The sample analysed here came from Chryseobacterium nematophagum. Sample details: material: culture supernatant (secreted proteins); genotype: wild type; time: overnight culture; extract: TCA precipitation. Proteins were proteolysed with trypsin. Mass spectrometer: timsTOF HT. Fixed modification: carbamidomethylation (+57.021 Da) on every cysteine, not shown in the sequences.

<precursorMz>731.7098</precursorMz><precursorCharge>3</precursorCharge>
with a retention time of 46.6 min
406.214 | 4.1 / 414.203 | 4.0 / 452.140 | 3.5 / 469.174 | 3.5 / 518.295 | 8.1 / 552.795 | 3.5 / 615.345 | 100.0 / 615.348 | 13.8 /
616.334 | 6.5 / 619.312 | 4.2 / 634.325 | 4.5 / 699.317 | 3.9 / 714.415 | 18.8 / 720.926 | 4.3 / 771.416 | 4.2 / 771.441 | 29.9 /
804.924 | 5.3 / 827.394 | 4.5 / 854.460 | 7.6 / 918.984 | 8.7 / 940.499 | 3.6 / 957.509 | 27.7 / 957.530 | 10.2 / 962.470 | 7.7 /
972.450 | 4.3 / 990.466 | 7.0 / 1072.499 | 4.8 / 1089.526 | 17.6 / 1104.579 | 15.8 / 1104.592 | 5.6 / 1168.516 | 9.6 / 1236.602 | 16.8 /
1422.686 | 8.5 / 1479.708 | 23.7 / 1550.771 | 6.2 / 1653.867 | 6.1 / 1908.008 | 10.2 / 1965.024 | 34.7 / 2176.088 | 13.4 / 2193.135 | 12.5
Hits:
* NNGAQ(+0.98)VNKYVFWGVPITQ(+0.98)R (0.75)
* NN(+0.98)GAQVNKYVFWGVPITQ(+0.98)R (0.20)
Localization is not certain.
Observed mass: 2192.108 Da
Ion assignments (top candidate): 518.30 is y4+; 615.35 is y5+; 714.42 is y6+; 771.44 is y7+; 957.51 is y8+; 1104.58 is y9+; 552.80 is y9++; 804.92 is y13++; 854.46 is y14++; 918.98 is y15++; 1908.01 is y16+; 1965.02 is y17+; 699.32 is b7+; 827.39 is b8+; 414.20 is b8++; 990.47 is b9+; 1089.53 is b10+; 1236.60 is b11+; 1422.69 is b12+; 1479.71 is b13+; 940.50 is y8-NH3+; 469.17 is b5-NH3+; 972.45 is b9-H2O+; 1072.50 is b10-NH3+; 962.47 is a9+